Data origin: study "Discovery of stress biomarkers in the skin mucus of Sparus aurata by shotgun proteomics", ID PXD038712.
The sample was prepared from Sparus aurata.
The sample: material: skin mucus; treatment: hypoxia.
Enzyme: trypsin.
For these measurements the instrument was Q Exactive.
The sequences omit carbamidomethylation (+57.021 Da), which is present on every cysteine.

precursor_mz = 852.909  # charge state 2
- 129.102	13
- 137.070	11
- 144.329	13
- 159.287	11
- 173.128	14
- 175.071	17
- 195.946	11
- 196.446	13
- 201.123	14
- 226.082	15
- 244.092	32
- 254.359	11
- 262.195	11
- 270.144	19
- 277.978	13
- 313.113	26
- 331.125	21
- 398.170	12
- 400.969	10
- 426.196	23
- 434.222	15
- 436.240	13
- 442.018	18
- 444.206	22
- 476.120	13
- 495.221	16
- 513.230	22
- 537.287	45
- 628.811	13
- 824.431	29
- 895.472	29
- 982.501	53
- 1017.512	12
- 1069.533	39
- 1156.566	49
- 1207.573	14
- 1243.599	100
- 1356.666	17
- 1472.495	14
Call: SSSSLSSSSASTVTSTTK (99%)
Mods: none | Elemental formula: C66H117N19O33 | Calculated mass: 1703.8061 Da | Share of listed intensity explained: 58% | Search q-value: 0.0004 | Precursor neutral mass: 1703.803 Da | Residues the ladder does not order: S3-L5, S11-V13, S15-K18
Peak assignments: {"436.240": "y4", "537.287": "y5", "824.431": "y8", "895.472": "y9", "982.501": "y10", "1069.533": "y11", "1156.566": "y12", "1243.599": "y13", "175.071": "b2", "129.102": "y1-H2O", "244.092": "b3-H2O", "331.125": "b4-H2O", "444.206": "b5-H2O", "173.128": "internal SL-CO", "201.123": "internal SL"}